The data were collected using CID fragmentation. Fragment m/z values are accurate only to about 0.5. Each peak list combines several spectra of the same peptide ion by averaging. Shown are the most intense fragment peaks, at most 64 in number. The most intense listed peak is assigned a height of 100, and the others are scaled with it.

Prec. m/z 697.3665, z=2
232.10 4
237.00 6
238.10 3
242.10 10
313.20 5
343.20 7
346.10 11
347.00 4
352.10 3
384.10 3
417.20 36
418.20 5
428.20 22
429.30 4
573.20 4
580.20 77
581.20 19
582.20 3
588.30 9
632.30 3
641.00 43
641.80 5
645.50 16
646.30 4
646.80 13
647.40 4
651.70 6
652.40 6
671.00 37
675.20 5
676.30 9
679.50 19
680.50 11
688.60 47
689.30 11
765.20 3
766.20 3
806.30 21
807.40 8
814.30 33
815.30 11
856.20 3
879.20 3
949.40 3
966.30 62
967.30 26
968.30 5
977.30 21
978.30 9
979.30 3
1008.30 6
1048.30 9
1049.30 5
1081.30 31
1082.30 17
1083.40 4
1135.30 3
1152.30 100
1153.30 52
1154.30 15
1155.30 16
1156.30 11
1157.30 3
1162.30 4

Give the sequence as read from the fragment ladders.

The precursor's neutral mass is 1392.718 Da, given m/z 697.3665 and charge 2+.

We read the y series from the C-terminus, starting from water plus a proton (19.018):
y2 232.10: +213.08 = a gap that may be G + R, or N + V (this step gives no order)
y3 346.10: +114.00 = N
y4 417.20: +71.10 = A
y5 580.20: +163.00 = Y
y7 806.30: +226.10 = a gap that may be E + P, or L/I + L/I (this step gives no order)
y? 966.30: +160.00 = a gap that may be C + G (this step gives no order)
y? 1081.30: +115.00 = D
y? 1152.30: +71.00 = A
The whole peptide (MH+) lies 241.43 above the last y ion, matching a gap that may be K/Q + L/I (this step gives no order)

b series, N-terminal residue first, counted from a proton (1.007):
b2 242.10: +241.09 = a gap that may be K/Q + L/I (this step gives no order)
b3 313.20: +71.10 = A
b4 428.20: +115.00 = D
b? 588.30: +160.10 = a gap that may be C + G (this step gives no order)
b? 814.30: +226.00 = a gap that may be E + P, or L/I + L/I (this step gives no order)
b? 977.30: +163.00 = Y
b? 1048.30: +71.00 = A
b? 1162.30: +114.00 = N
Last b -> MH+ - H2O (whole peptide): 213.42 = a gap that may be G + R, or N + V (this step gives no order)

Result: [241.09]AD[160.10][226.00]YAN[213.08], incomplete where a mass is shown.

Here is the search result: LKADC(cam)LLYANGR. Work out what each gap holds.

Gap 241.09 -> LK (241.179)
Gap 160.10 -> C(cam) (160.031)
Gap 226.00 -> LL (226.168)
Gap 213.08 -> GR (213.123)
Its calculated mass is 1392.718 Da, and the precursor gives 1392.718.

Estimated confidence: 99%
Matched peaks: y2 (232.10); b2 (242.10); b3 (313.20); y3 (346.10); y4 (417.20); y4 iso1 (418.20); b4 (428.20); b4 iso1 (429.30); y5 (580.20); y5 iso1 (581.20); b5 (588.30); y11²⁺ (641.00); y6-H2O (675.20); y6-NH3 (676.30); parent-H2O²⁺ (688.60); y7 (806.30); y7 iso1 (807.40); b7 (814.30); b7 iso1 (815.30); y8 (966.30); y8 iso1 (967.30); b8 (977.30); b8 iso1 (978.30); b9 (1048.30); b9 iso1 (1049.30); y9 (1081.30); y9 iso1 (1082.30); y10-NH3 (1135.30); y10 (1152.30); y10 iso1 (1153.30); b10 (1162.30)